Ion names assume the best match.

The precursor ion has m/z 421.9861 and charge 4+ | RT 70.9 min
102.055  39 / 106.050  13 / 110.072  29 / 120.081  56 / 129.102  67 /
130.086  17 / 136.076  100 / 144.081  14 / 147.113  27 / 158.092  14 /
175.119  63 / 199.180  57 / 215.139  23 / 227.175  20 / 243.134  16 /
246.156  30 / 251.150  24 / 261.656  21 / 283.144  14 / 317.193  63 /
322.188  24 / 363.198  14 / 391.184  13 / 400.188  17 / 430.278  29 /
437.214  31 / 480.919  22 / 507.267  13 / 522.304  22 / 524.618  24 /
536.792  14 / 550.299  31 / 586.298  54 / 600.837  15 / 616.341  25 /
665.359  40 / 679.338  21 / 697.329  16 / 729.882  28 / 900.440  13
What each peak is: y1 +R = 175.119; y2 +A = 246.156; y3 +A = 317.193; y4 +L = 430.278; y9^2 = 536.792; y10^2 +K = 600.837; y11^2 +E = 665.359; y12^2 +E = 729.882; y13^3 +L = 524.618; b2 +LL = 227.175; b8^2 = 507.267; y1-17 = 158.092; a2 = 199.180; Imm-E = 102.055
Candidates:
1. LLEEKERDLELAAR (99%)
Calculated monoisotopic mass: 1683.9155 Da
Explained intensity: 38%
Backbone bonds with an ion: 10 of 13
Measured neutral mass: 1683.915 Da
Residues the ladder does not order: E6-D8, L9-E10

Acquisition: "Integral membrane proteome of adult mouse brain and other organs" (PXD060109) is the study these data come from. The sample was sourced from Mus musculus. Sample conditions: genotype: wild type; material: heart; extract: integral membrane fraction (carbonate-extracted); time: adult. Enzymatic digestion was performed using trypsin.